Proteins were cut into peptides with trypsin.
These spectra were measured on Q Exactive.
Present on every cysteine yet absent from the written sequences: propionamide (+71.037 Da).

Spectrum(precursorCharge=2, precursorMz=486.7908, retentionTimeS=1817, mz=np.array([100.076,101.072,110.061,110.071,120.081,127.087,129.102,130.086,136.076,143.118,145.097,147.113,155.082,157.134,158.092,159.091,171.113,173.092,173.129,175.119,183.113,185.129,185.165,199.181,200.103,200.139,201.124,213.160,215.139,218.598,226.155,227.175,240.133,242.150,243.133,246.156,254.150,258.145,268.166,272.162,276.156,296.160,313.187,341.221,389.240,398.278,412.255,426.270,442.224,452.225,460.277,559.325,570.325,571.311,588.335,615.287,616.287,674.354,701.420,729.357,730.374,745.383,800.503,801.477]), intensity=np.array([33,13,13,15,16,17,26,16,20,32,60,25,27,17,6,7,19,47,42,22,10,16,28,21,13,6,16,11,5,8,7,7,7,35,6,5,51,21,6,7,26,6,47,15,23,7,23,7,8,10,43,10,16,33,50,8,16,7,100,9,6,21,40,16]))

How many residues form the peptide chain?
Number of residues: 9.

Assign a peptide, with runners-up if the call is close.
1. ATVLQAIEK | confident, 99%

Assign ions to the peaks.
101.072: immonium Q; 129.102: y(1)-H2O; 130.086: y(1)-NH3; 145.097: a(2); 147.113: y(1); 155.082: b(2)-H2O; 157.134: internal AI-CO; 173.092: b(2); 173.129: internal TV-CO; 183.113: internal TV-H2O; 185.129: internal AI; 185.165: internal VL-CO; 200.103: internal QA; 201.124: internal TV; 213.160: internal VL; 215.139: internal IE-CO; 242.150: internal LQ; 243.133: internal IE; 254.150: b(3)-H2O; 258.145: y(2)-H2O; 272.162: b(3); 276.156: y(2); 313.187: internal LQA; 341.221: internal VLQ; 389.240: y(3); 412.255: internal VLQA; 426.270: internal LQAI; 460.277: y(4); 570.325: y(5)-H2O; 571.311: y(5)-NH3; 588.335: y(5); 701.420: y(6)

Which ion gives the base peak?
m/z 701.420, ion y(6), the last 6 residues (LQAIEK), charge 1+.

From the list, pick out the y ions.
y1, y2, y3, y4, y5 and y6.

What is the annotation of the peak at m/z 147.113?
Assignment for m/z 147.113: y(1), i.e. the last residue (K), charge 1+.